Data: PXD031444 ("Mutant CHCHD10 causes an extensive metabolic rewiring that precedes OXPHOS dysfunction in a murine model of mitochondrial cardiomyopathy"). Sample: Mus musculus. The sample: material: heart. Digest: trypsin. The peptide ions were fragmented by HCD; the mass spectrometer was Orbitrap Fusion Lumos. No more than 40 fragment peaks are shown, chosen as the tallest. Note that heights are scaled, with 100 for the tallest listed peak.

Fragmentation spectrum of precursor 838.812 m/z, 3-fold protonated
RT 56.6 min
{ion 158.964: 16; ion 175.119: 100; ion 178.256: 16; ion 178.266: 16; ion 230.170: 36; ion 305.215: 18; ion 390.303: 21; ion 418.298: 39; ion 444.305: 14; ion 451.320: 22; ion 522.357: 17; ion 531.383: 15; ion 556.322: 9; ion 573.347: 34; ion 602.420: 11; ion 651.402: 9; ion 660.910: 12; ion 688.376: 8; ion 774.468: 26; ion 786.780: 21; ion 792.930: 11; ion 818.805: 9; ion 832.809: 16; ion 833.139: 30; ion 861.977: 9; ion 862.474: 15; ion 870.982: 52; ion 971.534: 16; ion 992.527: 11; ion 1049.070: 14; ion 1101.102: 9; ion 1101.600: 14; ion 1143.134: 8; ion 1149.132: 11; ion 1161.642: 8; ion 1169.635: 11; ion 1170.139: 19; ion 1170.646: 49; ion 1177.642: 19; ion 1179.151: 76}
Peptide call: (tmtpro)-ILAGDK(tmtpro)NYITEDELRR (very high, 99%)
Mods: a TMTpro tag on the N-terminus and a TMTpro tag on K6 | Cleavages seen: 9 of 15 | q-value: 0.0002 | Taxon: Mus musculus | Observed mass: 2513.414 Da | Order not fixed by the main ion series: G4-D5, K6-N7, Y8-E11, L14-R15
Fragment assignments:
y1+: 175.119
y3+: 444.305
y4+: 573.347
y5+: 688.376
y11++: 870.982
y14++: 992.527
y15++: 1049.070
b1+: 418.298
b2+: 531.383
b3+: 602.420
b5+: 774.468
b7++: 660.910
b12++: 971.534
b15++: 1170.646
y4-NH3+: 556.322
y11-H2O++: 861.977
y11-NH3++: 862.474
b15-H2O++: 1161.642
a1+: 390.303
precursor-H2O+++: 832.809
precursor-NH3+++: 833.139
cleaved tag: 305.215